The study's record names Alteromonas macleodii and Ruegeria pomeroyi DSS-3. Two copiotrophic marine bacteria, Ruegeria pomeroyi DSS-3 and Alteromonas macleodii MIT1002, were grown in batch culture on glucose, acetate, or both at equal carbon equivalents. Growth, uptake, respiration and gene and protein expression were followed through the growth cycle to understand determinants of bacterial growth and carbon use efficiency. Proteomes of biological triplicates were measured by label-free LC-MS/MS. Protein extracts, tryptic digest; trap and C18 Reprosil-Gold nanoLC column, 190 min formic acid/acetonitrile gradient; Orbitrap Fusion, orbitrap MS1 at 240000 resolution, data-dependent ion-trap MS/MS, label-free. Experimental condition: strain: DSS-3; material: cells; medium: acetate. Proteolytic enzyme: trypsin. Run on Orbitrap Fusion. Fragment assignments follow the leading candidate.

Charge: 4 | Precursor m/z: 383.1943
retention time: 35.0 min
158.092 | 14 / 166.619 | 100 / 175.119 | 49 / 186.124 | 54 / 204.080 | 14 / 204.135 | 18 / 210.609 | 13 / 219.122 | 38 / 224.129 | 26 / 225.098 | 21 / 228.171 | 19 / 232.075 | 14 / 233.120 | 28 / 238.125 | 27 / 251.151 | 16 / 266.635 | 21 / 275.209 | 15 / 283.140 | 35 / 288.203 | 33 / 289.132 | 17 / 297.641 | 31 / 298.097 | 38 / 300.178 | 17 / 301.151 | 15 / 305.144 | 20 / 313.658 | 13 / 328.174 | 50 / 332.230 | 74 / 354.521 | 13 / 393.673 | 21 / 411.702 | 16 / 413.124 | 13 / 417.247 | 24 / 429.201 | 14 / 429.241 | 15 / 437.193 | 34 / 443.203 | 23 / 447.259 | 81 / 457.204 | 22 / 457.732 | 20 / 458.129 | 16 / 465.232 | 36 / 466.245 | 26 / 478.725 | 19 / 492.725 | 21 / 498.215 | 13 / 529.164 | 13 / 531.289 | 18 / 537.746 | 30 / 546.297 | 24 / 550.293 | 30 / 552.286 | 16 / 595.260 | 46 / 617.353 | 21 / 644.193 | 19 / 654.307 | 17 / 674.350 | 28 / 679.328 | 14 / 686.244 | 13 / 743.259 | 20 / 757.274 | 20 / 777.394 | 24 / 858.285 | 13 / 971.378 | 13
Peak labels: y2 +KK 275.209, y3 +G 332.230, y3²⁺ 166.619, y4 +D 447.259, y4²⁺ 224.129, y7 +C(cam)AV 777.394, y8²⁺ +H 457.732, y9²⁺ +C(cam) 537.746, y10²⁺ +D 595.260, b2 +VK 228.171, b7²⁺ 457.204, b7³⁺ 305.144, b8²⁺ +A 492.725, y4-H2O 429.241, y6-H2O²⁺ 300.178, int DGK 301.151, int DC(cam)H 413.124, int C(cam)HC(cam) 458.129, int C(cam)HC(cam)A 529.164
Rank 1: VKLDC(cam)HC(cam)AVDGKK, 99%
Mods: carbamidomethylation on C5 and carbamidomethylation on C7; Calculated mass: 1528.7490 Da; Error: -0.6 ppm; Backbone bonds with an ion: 10 of 12; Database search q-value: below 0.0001; Measured neutral mass: 1528.748 Da; Order not fixed by the main ion series: V1-K2